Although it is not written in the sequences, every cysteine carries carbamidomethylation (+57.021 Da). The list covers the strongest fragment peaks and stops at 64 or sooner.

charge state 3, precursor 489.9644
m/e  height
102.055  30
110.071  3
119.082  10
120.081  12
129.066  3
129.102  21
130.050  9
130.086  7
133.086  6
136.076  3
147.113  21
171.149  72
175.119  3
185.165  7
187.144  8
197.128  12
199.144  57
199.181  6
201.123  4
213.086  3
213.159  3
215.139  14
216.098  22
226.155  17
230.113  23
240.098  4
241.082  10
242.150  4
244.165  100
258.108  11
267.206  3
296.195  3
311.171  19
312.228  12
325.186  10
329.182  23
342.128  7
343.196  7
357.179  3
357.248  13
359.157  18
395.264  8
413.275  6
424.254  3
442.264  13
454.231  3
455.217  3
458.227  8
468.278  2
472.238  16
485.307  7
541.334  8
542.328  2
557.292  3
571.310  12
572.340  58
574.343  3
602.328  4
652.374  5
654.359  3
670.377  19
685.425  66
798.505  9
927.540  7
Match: VVITQEILSQLPK - almost certain, 99%
Theoretical neutral mass: 1466.8708 Da; Share of listed intensity explained: 84%; Bonds covered: 11 of 12; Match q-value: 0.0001; Observed mass: 1466.871 Da; Order taken from the database: none
Fragment assignments:
ion	m/z
y2	244.165
a2	171.149
y6	685.425
y5	572.340
b2	199.144
immonium E	102.055
int. TQ	230.113
int. LSQ	329.182
int. SQ	216.098
y1	147.113
y1-18	129.102
b6	670.377
int. LSQ-18	311.171
int. TQE	359.157
y2-18	226.155
int. ITQE	472.238
int. IT	215.139
y3	357.248
int. VITQ	442.264
b3	312.228
int. IT-18	197.128
int. QE	258.108
int. ITQ-18	325.186
y7	798.505
b5	541.334
int. IT-28	187.144
b4-18	395.264
int. VI-28	185.165
y1-17	130.086
y4	485.307
int. ITQ	343.196
b4	413.275
int. QL	242.150
int. QE-18	240.098
int. LS	201.123
int. VI	213.159
y4-17	468.278

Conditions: Proteins were subjected to digestion with trypsin.